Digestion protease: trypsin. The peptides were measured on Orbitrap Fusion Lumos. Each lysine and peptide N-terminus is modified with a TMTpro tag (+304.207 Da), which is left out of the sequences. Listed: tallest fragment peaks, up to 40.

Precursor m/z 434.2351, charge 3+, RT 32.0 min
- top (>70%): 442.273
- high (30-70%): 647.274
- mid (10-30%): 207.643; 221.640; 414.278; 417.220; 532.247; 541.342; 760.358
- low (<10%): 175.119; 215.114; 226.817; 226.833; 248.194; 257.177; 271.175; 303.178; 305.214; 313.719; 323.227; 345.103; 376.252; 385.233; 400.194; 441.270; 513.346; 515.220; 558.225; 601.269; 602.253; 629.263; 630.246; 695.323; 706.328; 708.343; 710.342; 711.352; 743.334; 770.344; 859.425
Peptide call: HVLN(deam)DNAGR (0.99)
Modifications: deamidation on N4
Molecular formula: C48[13C]7H90N16[15N]2O18
Monoisotopic mass: 1299.6856 Da
Intensity explained: 83%
Backbone bonds with an ion: 7 of 8
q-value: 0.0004
Organism: Bdellovibrio bacteriovorus
Ion assignments: b1 442.273, y6 647.274, y5 532.247, y7 760.358, y4 417.220, a1 414.278, b1++ 221.640, b2 541.342, y6-NH3 630.246, y1 175.119, tag ion 305.214, b2++ 271.175, y4-NH3 400.194, a2 513.346, y8 859.425, y3 303.178, internal N(deam)DN 345.103, y5-NH3 515.220, y7-NH3 743.334, y6-H2O 629.263, y2-NH3 215.114, b4++ 385.233